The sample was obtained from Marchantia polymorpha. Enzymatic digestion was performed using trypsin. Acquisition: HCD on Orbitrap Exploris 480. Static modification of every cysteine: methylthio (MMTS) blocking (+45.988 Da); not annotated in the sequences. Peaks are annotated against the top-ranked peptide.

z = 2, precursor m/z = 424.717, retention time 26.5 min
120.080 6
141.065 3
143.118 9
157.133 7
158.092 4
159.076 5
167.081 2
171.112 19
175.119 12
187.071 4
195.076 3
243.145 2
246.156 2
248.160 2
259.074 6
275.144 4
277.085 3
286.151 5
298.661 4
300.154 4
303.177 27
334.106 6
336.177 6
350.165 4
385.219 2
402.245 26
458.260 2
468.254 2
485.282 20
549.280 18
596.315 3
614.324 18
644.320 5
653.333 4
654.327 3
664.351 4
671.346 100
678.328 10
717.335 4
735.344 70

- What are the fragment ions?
  175.119 [y1 +R]; 246.156 [y2 +A]; 303.177 [y3 +G]; 402.245 [y4 +V]; 549.280 [y5 +M[Oxidation]]; 275.144 [y5^2+]; 678.328 [y6 +E]; 735.344 [y7 +G]; 171.112 [b2 +IG]; 300.154 [b3 +E]; 158.092 [y1-17]; 286.151 [y3-17]; 385.219 [y4-17]; 485.282 [y5-64]; 243.145 [y5-64^2+]; 614.324 [y6-64]; 671.346 [y7-64]; 717.335 [y7-18]; 143.118 [a2]; 159.076 [internal GE-28]; 187.071 [internal GE]; 259.074 [internal EM[Oxidation]-18]; 277.085 [internal EM[Oxidation]]; 334.106 [internal GEM[Oxidation]]

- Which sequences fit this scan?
    IGEM[Oxidation]VGAR (confidence 0.99)

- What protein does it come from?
  Nucleolar protein 56 (AXG93_2415s1090, A0A176VUP9), residues 347 to 354.